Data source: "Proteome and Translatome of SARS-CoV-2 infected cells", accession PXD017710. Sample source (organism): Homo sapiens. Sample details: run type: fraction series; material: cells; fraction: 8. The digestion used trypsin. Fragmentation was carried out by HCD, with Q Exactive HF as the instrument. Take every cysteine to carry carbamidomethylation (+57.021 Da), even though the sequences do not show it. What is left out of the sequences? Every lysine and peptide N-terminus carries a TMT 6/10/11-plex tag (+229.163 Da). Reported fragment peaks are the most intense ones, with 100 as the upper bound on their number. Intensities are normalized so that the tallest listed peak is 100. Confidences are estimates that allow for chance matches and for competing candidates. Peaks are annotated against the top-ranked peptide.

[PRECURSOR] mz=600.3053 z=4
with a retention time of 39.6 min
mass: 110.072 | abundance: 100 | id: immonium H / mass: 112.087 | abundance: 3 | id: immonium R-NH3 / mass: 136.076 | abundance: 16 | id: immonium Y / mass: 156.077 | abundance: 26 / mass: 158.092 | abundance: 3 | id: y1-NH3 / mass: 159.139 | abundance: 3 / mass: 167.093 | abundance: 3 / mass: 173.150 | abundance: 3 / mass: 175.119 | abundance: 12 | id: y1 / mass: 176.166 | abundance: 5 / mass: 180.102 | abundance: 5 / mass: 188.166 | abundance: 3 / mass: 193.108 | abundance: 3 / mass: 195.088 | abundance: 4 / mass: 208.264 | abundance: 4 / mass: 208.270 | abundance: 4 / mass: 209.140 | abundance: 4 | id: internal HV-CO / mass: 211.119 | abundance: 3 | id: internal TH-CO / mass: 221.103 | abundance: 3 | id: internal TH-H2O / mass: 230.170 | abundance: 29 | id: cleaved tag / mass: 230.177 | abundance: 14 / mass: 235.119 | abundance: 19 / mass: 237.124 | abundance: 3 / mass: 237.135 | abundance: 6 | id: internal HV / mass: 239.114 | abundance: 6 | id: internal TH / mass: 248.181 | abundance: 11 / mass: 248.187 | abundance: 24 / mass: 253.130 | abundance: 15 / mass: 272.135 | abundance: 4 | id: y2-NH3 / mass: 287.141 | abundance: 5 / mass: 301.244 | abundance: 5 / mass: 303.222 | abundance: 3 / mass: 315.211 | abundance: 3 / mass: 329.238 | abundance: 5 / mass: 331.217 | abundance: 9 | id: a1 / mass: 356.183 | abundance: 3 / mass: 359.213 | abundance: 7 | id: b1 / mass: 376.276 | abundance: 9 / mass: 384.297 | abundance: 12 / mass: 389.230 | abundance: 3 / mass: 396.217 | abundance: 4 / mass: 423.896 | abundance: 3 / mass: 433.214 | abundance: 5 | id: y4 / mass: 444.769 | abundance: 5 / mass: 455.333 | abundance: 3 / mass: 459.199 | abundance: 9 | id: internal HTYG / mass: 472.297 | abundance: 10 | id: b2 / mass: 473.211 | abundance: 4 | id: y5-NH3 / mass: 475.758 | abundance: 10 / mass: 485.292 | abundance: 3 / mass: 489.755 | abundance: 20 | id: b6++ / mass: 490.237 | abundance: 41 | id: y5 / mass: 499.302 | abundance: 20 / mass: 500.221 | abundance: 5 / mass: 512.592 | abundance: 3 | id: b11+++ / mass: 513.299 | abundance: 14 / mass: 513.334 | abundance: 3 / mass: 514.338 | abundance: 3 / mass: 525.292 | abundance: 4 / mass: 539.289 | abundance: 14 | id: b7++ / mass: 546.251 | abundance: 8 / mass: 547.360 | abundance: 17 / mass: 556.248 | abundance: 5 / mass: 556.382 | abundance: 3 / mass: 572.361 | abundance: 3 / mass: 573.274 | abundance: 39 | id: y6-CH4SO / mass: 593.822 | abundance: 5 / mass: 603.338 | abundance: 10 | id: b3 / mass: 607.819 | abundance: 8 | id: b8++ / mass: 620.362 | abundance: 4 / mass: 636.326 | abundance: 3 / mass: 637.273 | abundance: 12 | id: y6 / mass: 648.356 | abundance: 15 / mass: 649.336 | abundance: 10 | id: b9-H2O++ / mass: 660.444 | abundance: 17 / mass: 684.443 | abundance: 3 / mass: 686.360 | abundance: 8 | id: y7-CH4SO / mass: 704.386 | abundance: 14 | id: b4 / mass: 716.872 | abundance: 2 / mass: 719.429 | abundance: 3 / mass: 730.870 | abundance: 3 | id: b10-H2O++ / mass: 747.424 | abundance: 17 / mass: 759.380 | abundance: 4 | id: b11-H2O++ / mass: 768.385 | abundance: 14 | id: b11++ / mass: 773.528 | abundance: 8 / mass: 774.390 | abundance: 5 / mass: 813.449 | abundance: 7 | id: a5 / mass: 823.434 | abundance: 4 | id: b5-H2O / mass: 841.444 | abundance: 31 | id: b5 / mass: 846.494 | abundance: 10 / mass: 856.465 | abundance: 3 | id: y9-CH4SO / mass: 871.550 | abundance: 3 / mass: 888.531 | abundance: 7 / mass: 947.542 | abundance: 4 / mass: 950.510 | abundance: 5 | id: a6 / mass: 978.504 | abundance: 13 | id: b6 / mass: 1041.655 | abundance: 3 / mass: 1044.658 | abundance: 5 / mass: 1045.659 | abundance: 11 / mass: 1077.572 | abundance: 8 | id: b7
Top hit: ELMTHHVHTYGLIM[Oxidation]GGSNR [confident]
PTMs: oxidation on M14
Molecular formula: C100[13C]4H165N30[15N]O30S2
Mass error: +1.5 ppm
Explained intensity: 54%
Backbone bonds with an ion: 13 of 18
From protein: ATP-dependent RNA helicase DDX18 (DDX18, Q9NVP1)
Location: 273-291
Organism: Homo sapiens